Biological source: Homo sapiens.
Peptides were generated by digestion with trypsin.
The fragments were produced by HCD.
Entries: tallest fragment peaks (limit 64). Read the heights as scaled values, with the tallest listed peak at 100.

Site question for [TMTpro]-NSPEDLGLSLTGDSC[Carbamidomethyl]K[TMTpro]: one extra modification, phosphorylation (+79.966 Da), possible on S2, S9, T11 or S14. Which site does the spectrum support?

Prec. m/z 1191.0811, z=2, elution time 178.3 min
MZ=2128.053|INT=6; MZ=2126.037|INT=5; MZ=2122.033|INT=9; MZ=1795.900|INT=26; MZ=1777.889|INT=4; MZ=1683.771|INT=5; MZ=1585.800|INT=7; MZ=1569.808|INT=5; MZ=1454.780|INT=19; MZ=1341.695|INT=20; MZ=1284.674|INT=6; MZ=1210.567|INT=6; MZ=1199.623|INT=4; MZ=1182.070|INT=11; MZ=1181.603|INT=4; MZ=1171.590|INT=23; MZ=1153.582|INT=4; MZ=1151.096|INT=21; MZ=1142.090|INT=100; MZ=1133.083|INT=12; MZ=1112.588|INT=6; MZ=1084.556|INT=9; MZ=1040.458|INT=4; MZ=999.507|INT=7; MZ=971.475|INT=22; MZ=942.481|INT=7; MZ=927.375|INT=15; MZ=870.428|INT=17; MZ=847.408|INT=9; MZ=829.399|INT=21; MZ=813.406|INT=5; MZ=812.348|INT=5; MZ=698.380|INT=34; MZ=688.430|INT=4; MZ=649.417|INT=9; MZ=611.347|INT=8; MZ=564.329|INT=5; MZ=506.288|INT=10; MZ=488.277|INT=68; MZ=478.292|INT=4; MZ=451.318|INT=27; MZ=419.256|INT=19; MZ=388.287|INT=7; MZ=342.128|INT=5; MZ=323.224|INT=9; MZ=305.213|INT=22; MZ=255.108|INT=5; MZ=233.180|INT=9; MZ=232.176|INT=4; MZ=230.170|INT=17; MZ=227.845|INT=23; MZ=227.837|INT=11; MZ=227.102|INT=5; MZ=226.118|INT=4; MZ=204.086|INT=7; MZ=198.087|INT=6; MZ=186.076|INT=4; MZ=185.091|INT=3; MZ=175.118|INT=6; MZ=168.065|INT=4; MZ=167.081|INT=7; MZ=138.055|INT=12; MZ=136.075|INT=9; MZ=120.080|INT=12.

The assignment to S2 agrees with y8 at 1171.590, y10 at 1341.695 and y14 at 1795.900, while the assignment to S9 does not. On the basis of y6 at 971.475, y8 at 1171.590 and y14 at 1795.900, the site that fits is S2, not T11. Placement on S2 fits y3 at 698.380, y8 at 1171.590 and y14 at 1795.900; placement on S14 does not. The modified site is S2, giving [TMTpro]-NS[Phospho]PEDLGLSLTGDSC[Carbamidomethyl]K[TMTpro].

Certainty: high
Assignments:
| m/z | ion |
|---|---|
| 451.318 | y1 |
| 611.347 | y2 |
| 698.380 | y3 |
| 813.406 | y4 |
| 870.428 | y5 |
| 971.475 | y6 |
| 1084.556 | y7 |
| 1171.590 | y8 |
| 1284.674 | y9 |
| 1341.695 | y10 |
| 1454.780 | y11 |
| 1569.808 | y12 |
| 1795.900 | y14 |
| 419.256 | b1 |
| 812.348 | b4 |
| 927.375 | b5 |
| 1040.458 | b6 |
| 1210.567 | b8 |
| 1683.771 | b13 |
| 1153.582 | y8-H2O |
| 1777.889 | y14-H2O |
| 488.277 | b2-H3PO4 |
| 829.399 | b5-H3PO4 |
| 942.481 | b6-H3PO4 |
| 999.507 | b7-H3PO4 |
| 1112.588 | b8-H3PO4 |
| 1199.623 | b9-H3PO4 |
| 1585.800 | b13-H3PO4 |
| 1142.090 | parent-H3PO4++ |
| 1182.070 | parent-H2O++ |
| 227.102 | int. PE |
| 342.128 | int. PED |
| 305.213 | tag ion |